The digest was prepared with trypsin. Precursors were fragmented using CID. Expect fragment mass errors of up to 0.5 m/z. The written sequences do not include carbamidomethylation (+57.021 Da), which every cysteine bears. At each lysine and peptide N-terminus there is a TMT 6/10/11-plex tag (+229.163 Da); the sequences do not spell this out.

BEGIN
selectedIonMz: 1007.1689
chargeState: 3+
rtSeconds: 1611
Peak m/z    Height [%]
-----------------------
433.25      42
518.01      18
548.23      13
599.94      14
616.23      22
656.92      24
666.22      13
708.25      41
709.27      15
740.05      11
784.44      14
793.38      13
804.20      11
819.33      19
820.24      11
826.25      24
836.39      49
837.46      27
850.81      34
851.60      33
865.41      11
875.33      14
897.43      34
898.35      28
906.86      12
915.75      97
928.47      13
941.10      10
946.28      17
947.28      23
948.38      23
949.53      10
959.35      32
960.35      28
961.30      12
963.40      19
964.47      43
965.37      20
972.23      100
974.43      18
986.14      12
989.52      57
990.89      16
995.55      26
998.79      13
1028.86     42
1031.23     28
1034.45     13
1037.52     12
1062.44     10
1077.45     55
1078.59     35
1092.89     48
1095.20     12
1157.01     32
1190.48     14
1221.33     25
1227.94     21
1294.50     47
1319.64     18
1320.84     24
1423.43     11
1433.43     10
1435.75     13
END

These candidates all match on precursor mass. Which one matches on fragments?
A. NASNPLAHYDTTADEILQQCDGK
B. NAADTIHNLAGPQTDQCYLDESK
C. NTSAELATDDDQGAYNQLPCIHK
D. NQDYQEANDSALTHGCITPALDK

A
In terms of matched b and y ions, the counts are 24 for A, 4 for B, 0 for C and 2 for D.

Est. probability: 0.99
Peak annotations: [(433.25, "y2"), (518.01, "b8++"), (548.23, "y3"), (616.23, "b4"), (656.92, "b10++"), (708.25, "y4"), (709.27, "y4 isotope"), (784.44, "b13-H2O++"), (793.38, "b13++"), (804.20, "y12++"), (819.33, "y5-NH3"), (820.24, "y5-NH3 isotope"), (836.39, "y5"), (837.46, "y5 isotope"), (850.81, "b14++"), (897.43, "b7"), (915.75, "b15++"), (964.47, "y6"), (965.37, "y6 isotope"), (972.23, "b16++"), (1028.86, "b17++"), (1034.45, "b8"), (1062.44, "y16++"), (1077.45, "y7"), (1078.59, "y7 isotope"), (1092.89, "b18++"), (1157.01, "b19++"), (1190.48, "y8"), (1294.50, "b21++ or b10-H2O"), (1319.64, "y9")]